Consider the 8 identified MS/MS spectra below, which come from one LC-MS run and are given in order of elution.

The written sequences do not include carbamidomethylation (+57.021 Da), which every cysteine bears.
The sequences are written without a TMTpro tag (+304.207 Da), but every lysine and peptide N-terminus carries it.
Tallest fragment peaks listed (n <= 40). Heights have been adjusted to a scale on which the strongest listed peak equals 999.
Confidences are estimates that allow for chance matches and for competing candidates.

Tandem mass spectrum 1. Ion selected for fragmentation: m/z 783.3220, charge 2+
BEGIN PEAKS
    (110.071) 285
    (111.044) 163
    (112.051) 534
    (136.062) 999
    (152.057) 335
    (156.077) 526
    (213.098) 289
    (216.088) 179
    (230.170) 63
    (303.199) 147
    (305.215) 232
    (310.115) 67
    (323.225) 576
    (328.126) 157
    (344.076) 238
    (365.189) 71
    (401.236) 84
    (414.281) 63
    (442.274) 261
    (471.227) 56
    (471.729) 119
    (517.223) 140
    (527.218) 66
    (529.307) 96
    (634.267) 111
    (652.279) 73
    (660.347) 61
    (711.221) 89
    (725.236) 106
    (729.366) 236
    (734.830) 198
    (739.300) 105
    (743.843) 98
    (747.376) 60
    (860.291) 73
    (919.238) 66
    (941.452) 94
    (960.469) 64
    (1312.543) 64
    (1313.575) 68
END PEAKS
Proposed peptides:
* HSMS(ph)PDAQDGH (confident, 99%)
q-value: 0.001
Residues the ladder does not order: P5-D6, A7-Q8
Marked peaks:
BEGIN PEAKS
    (110.071) 285 "immonium H"
    (111.044) 163 "?"
    (112.051) 534 "?"
    (136.062) 999 "?"
    (152.057) 335 "?"
    (156.077) 526 "y1+"
    (213.098) 289 "y2+"
    (216.088) 179 "?"
    (230.170) 63 "?"
    (303.199) 147 "?"
    (305.215) 232 "intact tag"
    (310.115) 67 "y3-H2O+"
    (323.225) 576 "?"
    (328.126) 157 "y3+"
    (344.076) 238 "?"
    (365.189) 71 "?"
    (401.236) 84 "?"
    (414.281) 63 "a1+"
    (442.274) 261 "b1+"
    (471.227) 56 "b6-H3PO4++"
    (471.729) 119 "?"
    (517.223) 140 "?"
    (527.218) 66 "y5+"
    (529.307) 96 "b2+"
    (634.267) 111 "?"
    (652.279) 73 "?"
    (660.347) 61 "b3+"
    (711.221) 89 "?"
    (725.236) 106 "?"
    (729.366) 236 "b4-H3PO4+"
    (734.830) 198 "?"
    (739.300) 105 "y7+"
    (743.843) 98 "?"
    (747.376) 60 "?"
    (860.291) 73 "?"
    (919.238) 66 "?"
    (941.452) 94 "b6-H3PO4+"
    (960.469) 64 "?"
    (1312.543) 64 "?"
    (1313.575) 68 "?"
END PEAKS

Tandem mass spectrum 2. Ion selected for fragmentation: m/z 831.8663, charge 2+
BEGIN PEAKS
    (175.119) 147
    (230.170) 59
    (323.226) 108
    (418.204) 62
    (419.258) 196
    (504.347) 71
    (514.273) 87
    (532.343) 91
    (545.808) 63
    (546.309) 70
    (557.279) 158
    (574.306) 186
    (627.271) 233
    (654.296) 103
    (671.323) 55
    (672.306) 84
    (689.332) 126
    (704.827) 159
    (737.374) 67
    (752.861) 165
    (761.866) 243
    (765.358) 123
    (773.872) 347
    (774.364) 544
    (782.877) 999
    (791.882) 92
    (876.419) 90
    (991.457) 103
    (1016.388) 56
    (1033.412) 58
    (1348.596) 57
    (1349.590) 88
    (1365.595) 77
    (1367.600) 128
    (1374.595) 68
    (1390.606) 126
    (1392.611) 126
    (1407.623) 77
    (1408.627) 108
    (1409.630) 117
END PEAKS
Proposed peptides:
* NIS(ph)CDDNRER (confident, 99%)
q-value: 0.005
Residues the ladder does not order: S3-D5, N7-E9
Marked peaks:
BEGIN PEAKS
    (175.119) 147 "y1+"
    (230.170) 59 "?"
    (323.226) 108 "?"
    (418.204) 62 "?"
    (419.258) 196 "b1+"
    (504.347) 71 "a2+"
    (514.273) 87 "?"
    (532.343) 91 "b2+"
    (545.808) 63 "?"
    (546.309) 70 "?"
    (557.279) 158 "y4-NH3+"
    (574.306) 186 "y4+"
    (627.271) 233 "?"
    (654.296) 103 "?"
    (671.323) 55 "y5-H2O+"
    (672.306) 84 "y5-NH3+"
    (689.332) 126 "y5+"
    (704.827) 159 "?"
    (737.374) 67 "?"
    (752.861) 165 "?"
    (761.866) 243 "?"
    (765.358) 123 "?"
    (773.872) 347 "?"
    (774.364) 544 "?"
    (782.877) 999 "precursor-H3PO4++"
    (791.882) 92 "?"
    (876.419) 90 "b5-H3PO4+"
    (991.457) 103 "b6-H3PO4+"
    (1016.388) 56 "?"
    (1033.412) 58 "y8-H3PO4+"
    (1348.596) 57 "?"
    (1349.590) 88 "?"
    (1365.595) 77 "?"
    (1367.600) 128 "?"
    (1374.595) 68 "?"
    (1390.606) 126 "?"
    (1392.611) 126 "?"
    (1407.623) 77 "?"
    (1408.627) 108 "?"
    (1409.630) 117 "?"
END PEAKS

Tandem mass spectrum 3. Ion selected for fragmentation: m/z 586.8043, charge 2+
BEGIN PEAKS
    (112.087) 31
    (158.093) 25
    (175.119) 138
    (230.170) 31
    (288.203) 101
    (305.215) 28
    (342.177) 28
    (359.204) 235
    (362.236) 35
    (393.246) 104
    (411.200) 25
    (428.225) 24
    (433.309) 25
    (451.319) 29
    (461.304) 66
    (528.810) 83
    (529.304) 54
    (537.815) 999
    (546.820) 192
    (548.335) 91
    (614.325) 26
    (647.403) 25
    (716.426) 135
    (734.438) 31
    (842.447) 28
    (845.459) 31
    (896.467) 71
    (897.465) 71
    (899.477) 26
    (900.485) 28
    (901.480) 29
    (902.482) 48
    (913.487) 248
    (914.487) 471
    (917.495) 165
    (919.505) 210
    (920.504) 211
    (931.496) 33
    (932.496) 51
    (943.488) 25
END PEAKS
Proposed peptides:
* GVSVS(ph)PSR (confident, 99%)
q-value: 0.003
Residues the ladder does not order: P6-S7
Marked peaks:
BEGIN PEAKS
    (112.087) 31 "immonium R-NH3"
    (158.093) 25 "y1-NH3+"
    (175.119) 138 "y1+"
    (230.170) 31 "?"
    (288.203) 101 "?"
    (305.215) 28 "intact tag"
    (342.177) 28 "y3-NH3+"
    (359.204) 235 "y3+"
    (362.236) 35 "b1+"
    (393.246) 104 "?"
    (411.200) 25 "?"
    (428.225) 24 "y4-H3PO4+"
    (433.309) 25 "a2+"
    (451.319) 29 "?"
    (461.304) 66 "b2+"
    (528.810) 83 "?"
    (529.304) 54 "?"
    (537.815) 999 "precursor-H3PO4++"
    (546.820) 192 "?"
    (548.335) 91 "b3+"
    (614.325) 26 "y6-H3PO4+"
    (647.403) 25 "b4+"
    (716.426) 135 "b5-H3PO4+"
    (734.438) 31 "?"
    (842.447) 28 "?"
    (845.459) 31 "?"
    (896.467) 71 "?"
    (897.465) 71 "?"
    (899.477) 26 "?"
    (900.485) 28 "?"
    (901.480) 29 "?"
    (902.482) 48 "?"
    (913.487) 248 "?"
    (914.487) 471 "?"
    (917.495) 165 "?"
    (919.505) 210 "?"
    (920.504) 211 "?"
    (931.496) 33 "?"
    (932.496) 51 "?"
    (943.488) 25 "?"
END PEAKS

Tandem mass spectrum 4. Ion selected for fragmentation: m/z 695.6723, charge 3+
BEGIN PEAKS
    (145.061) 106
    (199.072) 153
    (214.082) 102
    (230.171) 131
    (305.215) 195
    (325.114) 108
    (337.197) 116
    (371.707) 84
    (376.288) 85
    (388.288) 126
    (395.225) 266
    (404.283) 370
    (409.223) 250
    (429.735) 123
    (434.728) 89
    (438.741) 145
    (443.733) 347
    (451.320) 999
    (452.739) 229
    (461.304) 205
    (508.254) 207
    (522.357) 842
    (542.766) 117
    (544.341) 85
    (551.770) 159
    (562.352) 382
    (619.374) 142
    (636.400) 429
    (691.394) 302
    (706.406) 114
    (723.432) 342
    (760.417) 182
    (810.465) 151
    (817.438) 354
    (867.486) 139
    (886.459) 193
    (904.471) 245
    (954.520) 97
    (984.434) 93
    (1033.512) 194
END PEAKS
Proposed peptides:
* VGTES(ph)GSESGSSNAK (confident, 98%)
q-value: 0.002
Residues the ladder does not order: S5-E8
Marked peaks:
BEGIN PEAKS
    (145.061) 106 "internal GS"
    (199.072) 153 "?"
    (214.082) 102 "?"
    (230.171) 131 "?"
    (305.215) 195 "intact tag"
    (325.114) 108 "?"
    (337.197) 116 "?"
    (371.707) 84 "?"
    (376.288) 85 "a1+"
    (388.288) 126 "?"
    (395.225) 266 "?"
    (404.283) 370 "b1+"
    (409.223) 250 "?"
    (429.735) 123 "?"
    (434.728) 89 "?"
    (438.741) 145 "?"
    (443.733) 347 "?"
    (451.320) 999 "y1+"
    (452.739) 229 "?"
    (461.304) 205 "b2+"
    (508.254) 207 "?"
    (522.357) 842 "y2+"
    (542.766) 117 "?"
    (544.341) 85 "b3-H2O+"
    (551.770) 159 "?"
    (562.352) 382 "b3+"
    (619.374) 142 "y3-NH3+"
    (636.400) 429 "y3+"
    (691.394) 302 "b4+"
    (706.406) 114 "y4-NH3+"
    (723.432) 342 "y4+"
    (760.417) 182 "b5-H3PO4+"
    (810.465) 151 "y5+"
    (817.438) 354 "b6-H3PO4+"
    (867.486) 139 "y6+"
    (886.459) 193 "?"
    (904.471) 245 "b7-H3PO4+"
    (954.520) 97 "y7+"
    (984.434) 93 "b7-H2O+"
    (1033.512) 194 "b8-H3PO4+"
END PEAKS

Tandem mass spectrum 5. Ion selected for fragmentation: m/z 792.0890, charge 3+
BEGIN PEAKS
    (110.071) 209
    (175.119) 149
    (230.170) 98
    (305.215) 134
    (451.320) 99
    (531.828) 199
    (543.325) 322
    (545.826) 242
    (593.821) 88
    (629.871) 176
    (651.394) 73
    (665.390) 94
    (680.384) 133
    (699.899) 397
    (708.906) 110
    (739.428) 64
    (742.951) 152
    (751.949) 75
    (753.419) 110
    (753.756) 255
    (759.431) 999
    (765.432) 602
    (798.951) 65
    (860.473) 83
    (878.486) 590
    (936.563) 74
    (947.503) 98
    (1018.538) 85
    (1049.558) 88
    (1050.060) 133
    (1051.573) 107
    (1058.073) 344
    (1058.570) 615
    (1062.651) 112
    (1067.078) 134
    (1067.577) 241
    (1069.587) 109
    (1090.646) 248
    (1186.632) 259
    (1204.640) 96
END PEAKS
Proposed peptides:
* PIRPGQHPAAS(ph)PTHPSAIR (fairly confident, 90%)
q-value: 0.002
Residues the ladder does not order: P1-H7, P8-A9, P12-T13, P15-I18
Marked peaks:
BEGIN PEAKS
    (110.071) 209 "immonium H"
    (175.119) 149 "y1+"
    (230.170) 98 "?"
    (305.215) 134 "intact tag"
    (451.320) 99 "?"
    (531.828) 199 "?"
    (543.325) 322 "y5+"
    (545.826) 242 "b7++"
    (593.821) 88 "y12-H3PO4++"
    (629.871) 176 "b9++"
    (651.394) 73 "?"
    (665.390) 94 "b10++"
    (680.384) 133 "y6+"
    (699.899) 397 "b11-H3PO4++"
    (708.906) 110 "?"
    (739.428) 64 "?"
    (742.951) 152 "?"
    (751.949) 75 "?"
    (753.419) 110 "?"
    (753.756) 255 "?"
    (759.431) 999 "precursor-H3PO4+++"
    (765.432) 602 "?"
    (798.951) 65 "b13-H3PO4++"
    (860.473) 83 "y8-H2O+"
    (878.486) 590 "y8+"
    (936.563) 74 "b6-NH3+"
    (947.503) 98 "y9-H3PO4+"
    (1018.538) 85 "y10-H3PO4+"
    (1049.558) 88 "?"
    (1050.060) 133 "?"
    (1051.573) 107 "?"
    (1058.073) 344 "?"
    (1058.570) 615 "?"
    (1062.651) 112 "a7+"
    (1067.078) 134 "?"
    (1067.577) 241 "?"
    (1069.587) 109 "?"
    (1090.646) 248 "b7+"
    (1186.632) 259 "y12-H3PO4+"
    (1204.640) 96 "?"
END PEAKS

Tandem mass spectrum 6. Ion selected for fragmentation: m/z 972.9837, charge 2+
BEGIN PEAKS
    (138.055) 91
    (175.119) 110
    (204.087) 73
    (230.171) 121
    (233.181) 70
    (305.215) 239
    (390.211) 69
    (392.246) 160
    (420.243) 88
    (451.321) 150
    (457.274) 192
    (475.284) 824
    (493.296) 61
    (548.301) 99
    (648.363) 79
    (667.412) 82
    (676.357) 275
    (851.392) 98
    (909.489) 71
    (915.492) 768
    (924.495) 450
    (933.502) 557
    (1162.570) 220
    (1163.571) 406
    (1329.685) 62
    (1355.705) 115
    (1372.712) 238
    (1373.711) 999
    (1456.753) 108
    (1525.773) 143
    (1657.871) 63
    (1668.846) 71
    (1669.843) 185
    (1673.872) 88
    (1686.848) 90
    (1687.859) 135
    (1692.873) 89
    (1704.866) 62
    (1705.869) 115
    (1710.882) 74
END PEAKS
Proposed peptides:
* ST(ph)PLPTISSSAENTR (confident, 98%)
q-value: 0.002
Residues the ladder does not order: P3-L4, P5-I7, A11-E12, N13-T14
Marked peaks:
BEGIN PEAKS
    (138.055) 91 "?"
    (175.119) 110 "y1+"
    (204.087) 73 "?"
    (230.171) 121 "?"
    (233.181) 70 "?"
    (305.215) 239 "intact tag"
    (390.211) 69 "y3+"
    (392.246) 160 "b1+"
    (420.243) 88 "?"
    (451.321) 150 "?"
    (457.274) 192 "?"
    (475.284) 824 "b2-H3PO4+"
    (493.296) 61 "?"
    (548.301) 99 "?"
    (648.363) 79 "?"
    (667.412) 82 "?"
    (676.357) 275 "?"
    (851.392) 98 "y8+"
    (909.489) 71 "?"
    (915.492) 768 "?"
    (924.495) 450 "?"
    (933.502) 557 "?"
    (1162.570) 220 "y11+"
    (1163.571) 406 "?"
    (1329.685) 62 "?"
    (1355.705) 115 "b10+"
    (1372.712) 238 "y13+"
    (1373.711) 999 "?"
    (1456.753) 108 "?"
    (1525.773) 143 "?"
    (1657.871) 63 "?"
    (1668.846) 71 "?"
    (1669.843) 185 "?"
    (1673.872) 88 "?"
    (1686.848) 90 "?"
    (1687.859) 135 "?"
    (1692.873) 89 "?"
    (1704.866) 62 "?"
    (1705.869) 115 "?"
    (1710.882) 74 "?"
END PEAKS

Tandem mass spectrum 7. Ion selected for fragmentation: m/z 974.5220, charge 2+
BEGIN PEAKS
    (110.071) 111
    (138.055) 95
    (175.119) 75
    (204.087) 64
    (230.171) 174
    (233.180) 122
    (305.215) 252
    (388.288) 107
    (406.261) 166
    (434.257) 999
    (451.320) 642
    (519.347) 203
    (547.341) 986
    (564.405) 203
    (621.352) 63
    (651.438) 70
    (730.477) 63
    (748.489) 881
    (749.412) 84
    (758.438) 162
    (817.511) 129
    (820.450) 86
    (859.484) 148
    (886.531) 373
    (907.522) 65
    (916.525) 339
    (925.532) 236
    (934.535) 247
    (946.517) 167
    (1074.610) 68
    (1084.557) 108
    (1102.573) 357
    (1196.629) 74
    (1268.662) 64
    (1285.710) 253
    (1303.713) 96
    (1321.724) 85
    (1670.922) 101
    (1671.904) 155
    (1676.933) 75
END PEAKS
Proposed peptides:
* ELPNTSSS(ph)PSLK (fairly confident, 95%)
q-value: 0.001
Residues the ladder does not order: P3-N4, S7-S8
Marked peaks:
BEGIN PEAKS
    (110.071) 111 "?"
    (138.055) 95 "?"
    (175.119) 75 "?"
    (204.087) 64 "?"
    (230.171) 174 "?"
    (233.180) 122 "?"
    (305.215) 252 "intact tag"
    (388.288) 107 "?"
    (406.261) 166 "a1+"
    (434.257) 999 "b1+"
    (451.320) 642 "y1+"
    (519.347) 203 "a2+"
    (547.341) 986 "b2+"
    (564.405) 203 "y2+"
    (621.352) 63 "?"
    (651.438) 70 "y3+"
    (730.477) 63 "y4-H2O+"
    (748.489) 881 "y4+"
    (749.412) 84 "?"
    (758.438) 162 "b4+"
    (817.511) 129 "y5-H3PO4+"
    (820.450) 86 "?"
    (859.484) 148 "b5+"
    (886.531) 373 "?"
    (907.522) 65 "?"
    (916.525) 339 "?"
    (925.532) 236 "precursor-H3PO4++"
    (934.535) 247 "?"
    (946.517) 167 "b6+"
    (1074.610) 68 "?"
    (1084.557) 108 "?"
    (1102.573) 357 "b8-H3PO4+"
    (1196.629) 74 "?"
    (1268.662) 64 "?"
    (1285.710) 253 "?"
    (1303.713) 96 "y10-H3PO4+"
    (1321.724) 85 "?"
    (1670.922) 101 "?"
    (1671.904) 155 "?"
    (1676.933) 75 "?"
END PEAKS

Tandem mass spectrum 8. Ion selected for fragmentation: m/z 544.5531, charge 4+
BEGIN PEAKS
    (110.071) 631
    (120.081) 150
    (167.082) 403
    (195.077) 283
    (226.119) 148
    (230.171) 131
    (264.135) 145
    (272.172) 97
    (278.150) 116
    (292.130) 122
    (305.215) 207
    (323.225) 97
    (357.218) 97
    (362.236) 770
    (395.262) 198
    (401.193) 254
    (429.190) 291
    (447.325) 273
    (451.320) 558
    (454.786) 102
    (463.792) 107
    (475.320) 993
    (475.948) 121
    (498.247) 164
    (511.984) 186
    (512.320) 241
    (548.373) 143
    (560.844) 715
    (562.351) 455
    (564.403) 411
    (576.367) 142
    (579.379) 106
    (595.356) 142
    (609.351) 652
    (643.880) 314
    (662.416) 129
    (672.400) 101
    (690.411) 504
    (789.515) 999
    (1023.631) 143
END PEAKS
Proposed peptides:
* GLSQTPS(ph)PPHPQLK (confident, 98%)
Residues the ladder does not order: T5-S7, P11-Q12
Marked peaks:
BEGIN PEAKS
    (110.071) 631 "immonium H"
    (120.081) 150 "?"
    (167.082) 403 "?"
    (195.077) 283 "?"
    (226.119) 148 "internal PQ"
    (230.171) 131 "?"
    (264.135) 145 "?"
    (272.172) 97 "?"
    (278.150) 116 "?"
    (292.130) 122 "?"
    (305.215) 207 "intact tag"
    (323.225) 97 "?"
    (357.218) 97 "?"
    (362.236) 770 "b1+"
    (395.262) 198 "y4++"
    (401.193) 254 "?"
    (429.190) 291 "?"
    (447.325) 273 "a2+"
    (451.320) 558 "y1+"
    (454.786) 102 "?"
    (463.792) 107 "y5++"
    (475.320) 993 "b2+"
    (475.948) 121 "?"
    (498.247) 164 "?"
    (511.984) 186 "?"
    (512.320) 241 "y6++"
    (548.373) 143 "?"
    (560.844) 715 "y7++"
    (562.351) 455 "b3+"
    (564.403) 411 "y2+"
    (576.367) 142 "?"
    (579.379) 106 "?"
    (595.356) 142 "y8-H3PO4++"
    (609.351) 652 "?"
    (643.880) 314 "y9-H3PO4++"
    (662.416) 129 "a4+"
    (672.400) 101 "b4-H2O+"
    (690.411) 504 "b4+"
    (789.515) 999 "y4+"
    (1023.631) 143 "y6+"
END PEAKS

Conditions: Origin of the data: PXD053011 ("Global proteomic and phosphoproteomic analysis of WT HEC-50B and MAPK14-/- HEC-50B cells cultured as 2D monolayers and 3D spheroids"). The biological source of the sample is Homo sapiens. Conditions of this sample: strain: HEC-50B; material: cells; time: 12 days culture; extract: phosphopeptides (Fe-NTA enrichment); mixed conditions: wild type and MAPK14 knockout, 2D monolayer and 3D spheroid; fraction: 3. Peptides were produced with trypsin as the protease. Acquisition details: instrument Orbitrap Exploris 480, fragmentation HCD.